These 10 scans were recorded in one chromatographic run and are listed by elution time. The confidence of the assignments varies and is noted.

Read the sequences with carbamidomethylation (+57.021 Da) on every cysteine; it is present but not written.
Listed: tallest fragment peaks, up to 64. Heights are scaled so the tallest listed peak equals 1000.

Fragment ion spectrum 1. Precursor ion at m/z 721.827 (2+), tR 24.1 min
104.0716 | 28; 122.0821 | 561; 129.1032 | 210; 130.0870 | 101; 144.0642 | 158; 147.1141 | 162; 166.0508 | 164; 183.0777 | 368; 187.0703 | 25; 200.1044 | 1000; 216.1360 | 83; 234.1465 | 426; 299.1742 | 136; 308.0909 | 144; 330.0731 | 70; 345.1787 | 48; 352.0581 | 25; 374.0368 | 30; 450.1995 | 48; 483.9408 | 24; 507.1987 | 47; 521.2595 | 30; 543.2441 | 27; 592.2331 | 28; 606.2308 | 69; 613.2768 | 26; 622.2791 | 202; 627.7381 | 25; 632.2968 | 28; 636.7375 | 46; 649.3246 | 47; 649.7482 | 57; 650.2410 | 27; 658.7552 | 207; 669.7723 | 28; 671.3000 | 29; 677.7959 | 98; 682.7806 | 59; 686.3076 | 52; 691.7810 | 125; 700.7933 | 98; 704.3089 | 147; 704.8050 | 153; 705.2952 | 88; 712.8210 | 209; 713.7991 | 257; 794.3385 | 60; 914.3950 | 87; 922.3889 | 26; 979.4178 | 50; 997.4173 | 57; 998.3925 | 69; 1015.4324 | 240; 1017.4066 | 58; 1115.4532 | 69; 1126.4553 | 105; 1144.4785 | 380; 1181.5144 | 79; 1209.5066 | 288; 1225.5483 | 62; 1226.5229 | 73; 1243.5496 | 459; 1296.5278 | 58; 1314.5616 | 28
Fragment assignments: 147.1141 [y1], 234.1465 [y2], 521.2595 [y5], 649.3246 [y6], 914.3950 [y8], 1015.4324 [y9], 1144.4785 [y10], 1243.5496 [y11], 622.2791 [y11 2+], 686.3076 [y12 2+], 200.1044 [b2], 299.1742 [b3], 794.3385 [b7], 922.3889 [b8], 979.4178 [b9], 1209.5066 [b11], 1296.5278 [b12], 129.1032 [y1-H2O], 130.0870 [y1-NH3], 216.1360 [y2-H2O], 345.1787 [y3-H2O], 632.2968 [y6-NH3], 997.4173 [y9-H2O], 1225.5483 [y11-H2O], 1226.5229 [y11-NH3], 613.2768 [y11-H2O 2+], 677.7959 [y12-NH3 2+], 183.0777 [b2-NH3], 1181.5144 [a11], 712.8210 [p-H2O 2+]
Best match: AQVETNEQGTESK + a sodium ion in place of a proton (+21.982 Da) (site open), very likely, 90%
Protein's organism: Ixodes scapularis

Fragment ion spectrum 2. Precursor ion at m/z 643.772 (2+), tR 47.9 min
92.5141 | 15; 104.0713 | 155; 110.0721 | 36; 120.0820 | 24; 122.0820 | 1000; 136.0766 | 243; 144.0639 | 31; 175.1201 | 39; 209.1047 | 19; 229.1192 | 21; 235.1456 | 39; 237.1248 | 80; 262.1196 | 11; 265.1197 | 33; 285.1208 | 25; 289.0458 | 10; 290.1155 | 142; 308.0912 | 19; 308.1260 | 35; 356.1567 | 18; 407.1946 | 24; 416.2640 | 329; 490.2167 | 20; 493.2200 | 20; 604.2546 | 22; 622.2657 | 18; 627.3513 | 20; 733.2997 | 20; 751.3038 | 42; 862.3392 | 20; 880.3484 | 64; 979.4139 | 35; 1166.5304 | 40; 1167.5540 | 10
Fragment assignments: 285.1208 [y2], 356.1567 [y3], 493.2200 [y4], 622.2657 [y5], 751.3038 [y6], 880.3484 [y7], 979.4139 [y8], 490.2167 [y8 2+], 308.1260 [b2], 407.1946 [b3], 604.2546 [y5-H2O], 733.2997 [y6-H2O], 862.3392 [y7-H2O], 290.1155 [b2-H2O], 110.0721 [immonium H], 136.0766 [immonium Y]
Best match: (carb)-TYVEEEHAHE, very likely, 90%
Molecular formula: C54H75N15O22 | Protein's organism: Ixodes scapularis

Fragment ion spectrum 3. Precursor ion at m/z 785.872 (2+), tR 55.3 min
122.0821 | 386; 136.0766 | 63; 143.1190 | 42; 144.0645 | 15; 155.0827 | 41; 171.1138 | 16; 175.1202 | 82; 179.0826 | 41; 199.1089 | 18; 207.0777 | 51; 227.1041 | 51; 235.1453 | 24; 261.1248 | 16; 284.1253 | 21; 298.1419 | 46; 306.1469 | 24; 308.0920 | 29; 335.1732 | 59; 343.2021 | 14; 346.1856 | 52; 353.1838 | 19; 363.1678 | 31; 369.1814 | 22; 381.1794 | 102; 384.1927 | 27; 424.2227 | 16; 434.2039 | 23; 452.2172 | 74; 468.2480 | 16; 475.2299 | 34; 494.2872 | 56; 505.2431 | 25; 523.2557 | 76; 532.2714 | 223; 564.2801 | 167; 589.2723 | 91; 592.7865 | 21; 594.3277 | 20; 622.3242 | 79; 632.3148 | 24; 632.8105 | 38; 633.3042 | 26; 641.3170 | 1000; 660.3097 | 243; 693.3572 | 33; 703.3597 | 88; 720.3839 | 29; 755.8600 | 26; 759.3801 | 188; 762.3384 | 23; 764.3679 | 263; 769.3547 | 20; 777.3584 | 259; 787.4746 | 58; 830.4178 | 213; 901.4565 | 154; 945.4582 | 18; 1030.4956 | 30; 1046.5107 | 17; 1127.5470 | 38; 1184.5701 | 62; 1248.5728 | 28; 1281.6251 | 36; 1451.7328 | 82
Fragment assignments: 175.1202 [y1], 494.2872 [y3], 720.3839 [y5], 532.2714 [y8 2+], 633.3042 [y10 2+], 207.0777 [b1], 306.1469 [b2], 703.3597 [y5-NH3], 945.4582 [y7-NH3], 1046.5107 [y8-NH3], 1248.5728 [y10-NH3], 179.0826 [a1], 777.3584 [p-NH3 2+], 136.0766 [immonium Y]
Best match: (carb)-YVSDTNQPEYRR, very likely, 90%
Molecular formula: C66H99N21O24

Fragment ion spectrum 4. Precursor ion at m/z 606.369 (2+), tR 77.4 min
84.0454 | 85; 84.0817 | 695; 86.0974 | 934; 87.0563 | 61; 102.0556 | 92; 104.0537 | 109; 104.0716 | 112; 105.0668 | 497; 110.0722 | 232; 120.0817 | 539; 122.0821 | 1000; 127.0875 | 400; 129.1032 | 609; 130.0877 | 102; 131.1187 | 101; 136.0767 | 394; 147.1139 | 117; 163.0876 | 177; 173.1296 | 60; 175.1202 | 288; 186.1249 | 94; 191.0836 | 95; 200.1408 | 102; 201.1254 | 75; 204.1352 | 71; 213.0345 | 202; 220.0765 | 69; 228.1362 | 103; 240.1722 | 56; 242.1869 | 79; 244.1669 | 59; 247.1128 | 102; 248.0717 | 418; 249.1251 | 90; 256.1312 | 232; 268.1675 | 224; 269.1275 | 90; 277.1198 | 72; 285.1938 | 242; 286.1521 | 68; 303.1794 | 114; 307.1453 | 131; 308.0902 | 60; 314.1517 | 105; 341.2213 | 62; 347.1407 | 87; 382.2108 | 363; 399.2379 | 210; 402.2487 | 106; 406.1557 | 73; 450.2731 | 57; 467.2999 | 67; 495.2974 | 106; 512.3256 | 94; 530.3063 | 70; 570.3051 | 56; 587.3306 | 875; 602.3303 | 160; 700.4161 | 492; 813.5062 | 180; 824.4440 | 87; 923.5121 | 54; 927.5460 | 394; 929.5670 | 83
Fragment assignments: 175.1202 [y1], 303.1794 [y2], 402.2487 [y3], 530.3063 [y4], 587.3306 [y5], 700.4161 [y6], 813.5062 [y7], 927.5460 [y8], 285.1938 [b2], 399.2379 [b3], 512.3256 [b4], 286.1521 [y2-NH3], 570.3051 [y5-NH3], 268.1675 [b2-NH3], 382.2108 [b3-NH3], 495.2974 [b4-NH3], 341.2213 [int. NLL], 84.0454 [immonium Q-NH3], 86.0974 [immonium L/I], 87.0563 [immonium N]
Best match: LK(carb)NLLGQVQR, likely, 70%; else (carb)-LKNLLGQVQR, long shot, 15%
Same sequence; the site is what is uncertain.
Protein's organism: Ixodes scapularis

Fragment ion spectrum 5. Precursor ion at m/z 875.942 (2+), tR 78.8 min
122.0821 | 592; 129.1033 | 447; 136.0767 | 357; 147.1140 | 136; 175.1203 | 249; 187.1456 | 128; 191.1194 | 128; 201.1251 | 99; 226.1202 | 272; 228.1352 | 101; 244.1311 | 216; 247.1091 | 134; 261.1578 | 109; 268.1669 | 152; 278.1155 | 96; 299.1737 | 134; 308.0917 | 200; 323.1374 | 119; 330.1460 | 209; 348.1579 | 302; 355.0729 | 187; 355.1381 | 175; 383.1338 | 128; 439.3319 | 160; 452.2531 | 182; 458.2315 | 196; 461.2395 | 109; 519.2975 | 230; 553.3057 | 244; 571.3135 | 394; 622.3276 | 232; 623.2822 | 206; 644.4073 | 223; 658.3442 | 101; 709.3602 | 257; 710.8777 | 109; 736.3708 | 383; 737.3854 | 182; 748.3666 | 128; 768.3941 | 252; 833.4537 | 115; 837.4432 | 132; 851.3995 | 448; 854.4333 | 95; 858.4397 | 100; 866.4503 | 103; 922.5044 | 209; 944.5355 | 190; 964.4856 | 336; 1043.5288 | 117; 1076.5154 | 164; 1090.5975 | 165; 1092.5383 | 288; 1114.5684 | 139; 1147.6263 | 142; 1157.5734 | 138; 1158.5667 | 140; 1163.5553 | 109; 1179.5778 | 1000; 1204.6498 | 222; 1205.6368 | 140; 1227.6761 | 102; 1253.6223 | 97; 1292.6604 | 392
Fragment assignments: 175.1203 [y1], 623.2822 [y5], 736.3708 [y6], 851.3995 [y7], 964.4856 [y8], 1092.5383 [y9], 1179.5778 [y10], 1292.6604 [y11], 710.8777 [y12 2+], 768.3941 [y13 2+], 458.2315 [b4], 571.3135 [b5], 658.3442 [b6], 553.3057 [b5-H2O]
Best match: VDDKLSQIDISEMTR at M+1, near certain, 99%
Molecular formula: C72H124N20O28S | Protein's organism: Ixodes scapularis

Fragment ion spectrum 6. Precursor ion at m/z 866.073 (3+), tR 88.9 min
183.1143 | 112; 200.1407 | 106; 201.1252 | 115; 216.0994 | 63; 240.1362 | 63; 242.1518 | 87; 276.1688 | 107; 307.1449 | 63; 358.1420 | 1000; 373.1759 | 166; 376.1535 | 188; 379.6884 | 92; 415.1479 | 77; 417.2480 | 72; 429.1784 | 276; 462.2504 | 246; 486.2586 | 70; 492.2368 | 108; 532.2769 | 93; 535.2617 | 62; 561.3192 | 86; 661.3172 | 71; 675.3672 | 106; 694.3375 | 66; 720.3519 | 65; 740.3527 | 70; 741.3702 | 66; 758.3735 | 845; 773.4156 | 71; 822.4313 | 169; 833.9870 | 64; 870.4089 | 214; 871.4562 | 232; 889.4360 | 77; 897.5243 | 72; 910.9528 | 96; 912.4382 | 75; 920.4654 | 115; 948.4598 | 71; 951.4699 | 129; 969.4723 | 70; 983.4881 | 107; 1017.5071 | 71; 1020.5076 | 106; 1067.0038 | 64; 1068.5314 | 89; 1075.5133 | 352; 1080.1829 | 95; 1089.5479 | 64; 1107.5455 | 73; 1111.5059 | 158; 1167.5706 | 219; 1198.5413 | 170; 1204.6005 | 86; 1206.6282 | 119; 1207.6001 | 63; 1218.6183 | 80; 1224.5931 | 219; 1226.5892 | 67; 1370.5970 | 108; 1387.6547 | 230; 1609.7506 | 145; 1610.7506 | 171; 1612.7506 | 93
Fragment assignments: 417.2480 [y3], 532.2769 [y4], 661.3172 [y5], 758.3735 [y6], 379.6884 [y6 2+], 871.4562 [y7], 1226.5892 [y21 2+], 373.1759 [b3], 486.2586 [b4], 740.3527 [y6-H2O], 240.1362 [b2-H2O]
Best match: (carb)-TLDLEEVHDANTDTQLPEDLER, toss-up, 40%; else anything else, toss-up, 60%

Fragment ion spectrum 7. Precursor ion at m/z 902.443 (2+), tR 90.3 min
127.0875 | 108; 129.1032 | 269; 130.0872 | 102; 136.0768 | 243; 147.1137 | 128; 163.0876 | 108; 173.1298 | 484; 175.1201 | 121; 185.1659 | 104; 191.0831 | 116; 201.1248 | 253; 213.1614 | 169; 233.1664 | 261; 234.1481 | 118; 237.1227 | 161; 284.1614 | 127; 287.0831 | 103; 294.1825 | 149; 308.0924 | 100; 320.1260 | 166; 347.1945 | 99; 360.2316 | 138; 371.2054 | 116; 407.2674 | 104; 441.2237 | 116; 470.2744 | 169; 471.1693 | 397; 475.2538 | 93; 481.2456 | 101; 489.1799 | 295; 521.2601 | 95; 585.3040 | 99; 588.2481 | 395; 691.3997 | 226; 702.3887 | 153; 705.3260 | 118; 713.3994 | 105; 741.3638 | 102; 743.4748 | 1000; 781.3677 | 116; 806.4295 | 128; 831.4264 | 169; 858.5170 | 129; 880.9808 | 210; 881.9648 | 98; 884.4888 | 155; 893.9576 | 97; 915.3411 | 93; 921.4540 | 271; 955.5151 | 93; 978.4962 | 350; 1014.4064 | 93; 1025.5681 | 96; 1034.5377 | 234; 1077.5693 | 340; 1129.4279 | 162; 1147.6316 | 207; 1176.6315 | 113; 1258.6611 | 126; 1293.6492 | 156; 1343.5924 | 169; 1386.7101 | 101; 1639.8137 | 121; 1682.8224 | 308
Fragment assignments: 175.1201 [y1], 441.2237 [y3], 915.3411 [y7], 1014.4064 [y8], 1129.4279 [y9], 1343.5924 [y11], 213.1614 [b2], 360.2316 [b3], 185.1659 [a2]
Best match: VLFVTIDVDDEDHER at M+2, very likely, 90%
Molecular formula: C78H120N20O29 | Protein's organism: Ixodes scapularis

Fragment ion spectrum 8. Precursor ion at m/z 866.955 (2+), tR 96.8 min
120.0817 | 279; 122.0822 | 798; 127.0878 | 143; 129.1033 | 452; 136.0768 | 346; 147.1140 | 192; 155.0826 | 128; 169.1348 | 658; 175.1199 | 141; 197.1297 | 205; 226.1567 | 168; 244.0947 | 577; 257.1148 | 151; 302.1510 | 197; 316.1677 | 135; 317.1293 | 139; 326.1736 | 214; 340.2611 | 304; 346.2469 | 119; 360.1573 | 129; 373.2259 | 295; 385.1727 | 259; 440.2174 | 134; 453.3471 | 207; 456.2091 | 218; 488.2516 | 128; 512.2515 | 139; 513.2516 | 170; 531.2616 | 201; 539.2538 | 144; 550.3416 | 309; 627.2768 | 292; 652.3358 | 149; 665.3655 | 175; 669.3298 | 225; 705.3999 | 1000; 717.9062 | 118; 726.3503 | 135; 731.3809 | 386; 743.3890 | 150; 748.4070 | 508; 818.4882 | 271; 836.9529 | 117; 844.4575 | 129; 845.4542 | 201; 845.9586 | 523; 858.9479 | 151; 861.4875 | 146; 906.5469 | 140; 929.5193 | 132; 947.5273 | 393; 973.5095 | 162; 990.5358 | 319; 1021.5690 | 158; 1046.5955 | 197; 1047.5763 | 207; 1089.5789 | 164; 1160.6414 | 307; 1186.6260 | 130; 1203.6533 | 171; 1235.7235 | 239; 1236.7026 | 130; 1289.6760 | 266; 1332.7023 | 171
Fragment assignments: 147.1140 [y1], 346.2469 [y3], 705.3999 [y6], 818.4882 [y7], 947.5273 [y8], 1046.5955 [y9], 1160.6414 [y10], 1289.6760 [y11], 129.1033 [y1-H2O], 929.5193 [y8-H2O], 326.1736 [int. PVE], 360.1573 [int. PFD], 440.2174 [int. PVEN], 488.2516 [int. PFDK], 120.0817 [immonium F]
Best match: (carb)-FGPVENVELPFDKAK, long shot, 25%; else anything else, likely, 75%

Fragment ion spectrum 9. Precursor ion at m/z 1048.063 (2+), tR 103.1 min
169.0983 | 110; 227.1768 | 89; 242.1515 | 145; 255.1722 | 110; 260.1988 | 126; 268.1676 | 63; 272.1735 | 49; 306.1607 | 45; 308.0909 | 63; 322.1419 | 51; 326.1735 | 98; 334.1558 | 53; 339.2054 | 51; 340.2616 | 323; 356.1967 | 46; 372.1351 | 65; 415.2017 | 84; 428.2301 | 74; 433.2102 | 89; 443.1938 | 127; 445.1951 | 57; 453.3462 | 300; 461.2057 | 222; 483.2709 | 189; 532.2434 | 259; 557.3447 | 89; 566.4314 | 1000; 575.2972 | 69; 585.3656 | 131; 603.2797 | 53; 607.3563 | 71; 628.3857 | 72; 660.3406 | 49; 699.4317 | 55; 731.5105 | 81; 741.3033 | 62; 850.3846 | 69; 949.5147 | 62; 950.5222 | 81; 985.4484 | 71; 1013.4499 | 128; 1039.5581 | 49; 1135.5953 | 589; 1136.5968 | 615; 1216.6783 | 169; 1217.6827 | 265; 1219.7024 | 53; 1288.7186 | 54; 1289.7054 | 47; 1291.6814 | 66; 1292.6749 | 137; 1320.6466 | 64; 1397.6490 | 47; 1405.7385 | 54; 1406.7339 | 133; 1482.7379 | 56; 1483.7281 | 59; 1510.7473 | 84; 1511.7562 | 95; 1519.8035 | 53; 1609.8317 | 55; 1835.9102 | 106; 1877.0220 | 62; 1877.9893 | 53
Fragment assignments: 272.1735 [y2], 483.2709 [y4], 1135.5953 [y10], 1291.6814 [y12], 1405.7385 [y13], 242.1515 [b2], 428.2301 [b3], 575.2972 [b4], 1136.5968 [y10 13C], 1292.6749 [y12 13C], 1406.7339 [y13 13C]
Best match: LQWFINGVPLQNAEPNPR at M+2, likely, 65%; else LQWFIN(deam)GVPLQNAEPNPR at M+1, long shot, 20%
Deamidation and a 13C precursor both add about 1 Da.

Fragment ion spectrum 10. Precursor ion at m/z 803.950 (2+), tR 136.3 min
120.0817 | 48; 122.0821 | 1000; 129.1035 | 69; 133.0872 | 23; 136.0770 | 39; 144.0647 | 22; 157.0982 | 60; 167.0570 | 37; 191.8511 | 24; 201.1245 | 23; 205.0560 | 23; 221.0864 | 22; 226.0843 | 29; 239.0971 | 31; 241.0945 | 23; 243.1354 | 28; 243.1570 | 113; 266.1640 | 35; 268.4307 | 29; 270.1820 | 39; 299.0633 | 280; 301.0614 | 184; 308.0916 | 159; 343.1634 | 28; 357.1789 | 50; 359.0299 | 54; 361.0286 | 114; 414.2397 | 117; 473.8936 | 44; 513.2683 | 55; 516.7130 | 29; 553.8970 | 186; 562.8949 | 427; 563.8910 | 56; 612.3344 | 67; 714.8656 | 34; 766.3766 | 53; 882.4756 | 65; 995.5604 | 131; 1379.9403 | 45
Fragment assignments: 882.4756 [y7], 995.5604 [y8], 157.0982 [b1], 270.1820 [b2], 513.2683 [b4], 612.3344 [b5], 266.1640 [y2-H2O], 766.3766 [y6-NH3], 129.1035 [a1]
Best match: (carb)-ILENVLVQIEEHK, toss-up, 40%; else anything else, toss-up, 60%

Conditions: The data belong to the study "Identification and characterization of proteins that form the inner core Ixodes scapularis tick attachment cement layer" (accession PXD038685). The study's record names Ixodes scapularis and Oryctolagus cuniculus. The study identifies proteins forming the inner core layer of Ixodes scapularis attachment cement, aiming to find targets whose disruption would prevent tick feeding. Cement was isolated by laser-capture microdissection from cryosections of rabbit skin biopsies at sites where adult female ticks had been attached for 6 h or 24 h, and proteins were identified by LC-MS/MS, with unfed tick mouthparts used for comparison. Digestion enzyme: trypsin. Acquisition instrument: Q Exactive HF.